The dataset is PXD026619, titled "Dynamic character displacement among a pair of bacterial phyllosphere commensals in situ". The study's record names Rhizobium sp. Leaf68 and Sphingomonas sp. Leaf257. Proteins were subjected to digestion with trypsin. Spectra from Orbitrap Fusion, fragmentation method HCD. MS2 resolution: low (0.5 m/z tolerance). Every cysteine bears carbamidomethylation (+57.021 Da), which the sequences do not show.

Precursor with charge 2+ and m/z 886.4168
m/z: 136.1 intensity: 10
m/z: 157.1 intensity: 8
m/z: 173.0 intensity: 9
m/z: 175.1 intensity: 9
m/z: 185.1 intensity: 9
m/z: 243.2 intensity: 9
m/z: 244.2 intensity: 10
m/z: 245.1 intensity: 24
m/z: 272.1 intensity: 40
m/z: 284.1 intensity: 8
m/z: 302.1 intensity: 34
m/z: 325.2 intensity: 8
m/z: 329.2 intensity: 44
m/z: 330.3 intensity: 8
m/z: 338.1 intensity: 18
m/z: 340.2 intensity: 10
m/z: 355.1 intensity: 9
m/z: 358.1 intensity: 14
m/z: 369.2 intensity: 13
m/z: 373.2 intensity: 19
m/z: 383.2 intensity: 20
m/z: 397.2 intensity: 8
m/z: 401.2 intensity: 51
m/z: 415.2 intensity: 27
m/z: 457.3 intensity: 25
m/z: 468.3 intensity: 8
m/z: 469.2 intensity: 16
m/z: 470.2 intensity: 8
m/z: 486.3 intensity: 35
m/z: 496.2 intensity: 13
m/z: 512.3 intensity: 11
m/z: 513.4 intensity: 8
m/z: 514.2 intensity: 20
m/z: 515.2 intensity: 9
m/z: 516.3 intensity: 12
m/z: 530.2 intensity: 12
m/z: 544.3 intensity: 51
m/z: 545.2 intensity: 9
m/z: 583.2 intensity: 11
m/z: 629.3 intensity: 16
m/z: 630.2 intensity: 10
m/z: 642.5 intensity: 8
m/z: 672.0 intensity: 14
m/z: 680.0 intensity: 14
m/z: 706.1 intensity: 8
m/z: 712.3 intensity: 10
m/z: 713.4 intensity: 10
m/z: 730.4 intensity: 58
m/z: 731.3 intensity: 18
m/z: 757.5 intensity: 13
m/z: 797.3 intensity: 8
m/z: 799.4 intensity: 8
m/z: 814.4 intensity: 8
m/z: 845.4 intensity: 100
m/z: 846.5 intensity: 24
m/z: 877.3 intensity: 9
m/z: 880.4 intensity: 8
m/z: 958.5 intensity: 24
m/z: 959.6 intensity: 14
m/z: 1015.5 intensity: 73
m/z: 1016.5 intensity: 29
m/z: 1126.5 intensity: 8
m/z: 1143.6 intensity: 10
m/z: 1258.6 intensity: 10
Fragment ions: y1 +R (175.1) | y3 +GP (329.2) | y4 +Q (457.3) | y5 +S (544.3) | y6 +W (730.4) | y7 +D (845.4) | y8 +I (958.5) | y9 +G (1015.5) | y10 +Q (1143.6) | y11 +D (1258.6) | b2 +VG (157.1) | b4 +DE (401.2) | b5 +I (514.2) | b6 +D (629.3) | b7 +Q (757.5) | b8 +G (814.4) | y6-H2O (712.3) | y10-NH3 (1126.5) | b4-H2O (383.2) | b5-H2O (496.2) | b8-NH3 (797.3) | a3 (244.2) | a4 (373.2) | a5 (486.3) | b3 or y2 (272.1) | prec-H2O++ (877.3) | b5 iso1 (515.2) | y5 iso1 (545.2) | y6 iso1 (731.3) | y7 iso1 (846.5) | y8 iso1 (959.6) | y9 iso1 (1016.5)
Peptide: VGDEIDQGIDWSQGPR
Posterior probability: 99%
Other possibilities: none found
PTMs: none
Theoretical neutral mass: 1770.8173 Da
Error: +1.0 ppm
Share of listed intensity explained: 68%
Cleavages seen: 12 of 15
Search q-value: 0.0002
From protein: M28 family metallopeptidase (N4G62_12170, A0ABU5LS69)
Location: 515-530
Order not fixed by the main ion series: V1-G2, D3-E4, G14-P15